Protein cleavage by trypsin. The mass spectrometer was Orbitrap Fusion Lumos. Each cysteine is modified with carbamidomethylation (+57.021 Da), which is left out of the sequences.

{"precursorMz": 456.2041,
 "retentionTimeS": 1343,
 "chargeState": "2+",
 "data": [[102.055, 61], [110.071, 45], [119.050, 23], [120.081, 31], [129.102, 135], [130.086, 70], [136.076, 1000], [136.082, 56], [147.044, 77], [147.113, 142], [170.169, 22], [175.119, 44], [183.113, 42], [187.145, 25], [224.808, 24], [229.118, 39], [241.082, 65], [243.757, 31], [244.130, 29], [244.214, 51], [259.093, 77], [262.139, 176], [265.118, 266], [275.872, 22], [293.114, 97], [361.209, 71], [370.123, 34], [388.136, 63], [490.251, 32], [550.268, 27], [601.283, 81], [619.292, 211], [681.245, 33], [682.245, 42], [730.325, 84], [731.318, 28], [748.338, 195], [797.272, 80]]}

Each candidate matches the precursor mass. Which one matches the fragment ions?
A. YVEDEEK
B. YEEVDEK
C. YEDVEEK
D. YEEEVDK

Answer: D
Matched b and y ion counts: 2 for A, 5 for B, 4 for C and 7 for D.

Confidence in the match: 0.99
Fragment matches: {"102.06": "imm(E)", "129.10": "y1-H2O", "130.09": "y1-NH3", "136.08": "imm(Y)", "147.11": "y1", "229.12": "int(EV)", "241.08": "int(EE-H2O)", "244.13": "y2-H2O", "259.09": "int(EE)", "262.14": "y2", "265.12": "a2", "293.11": "b2", "361.21": "y3", "370.12": "int(EEE-H2O)", "388.14": "int(EEE)", "490.25": "y4", "601.28": "y5-H2O", "619.29": "y5", "730.33": "y6-H2O", "748.34": "y6"}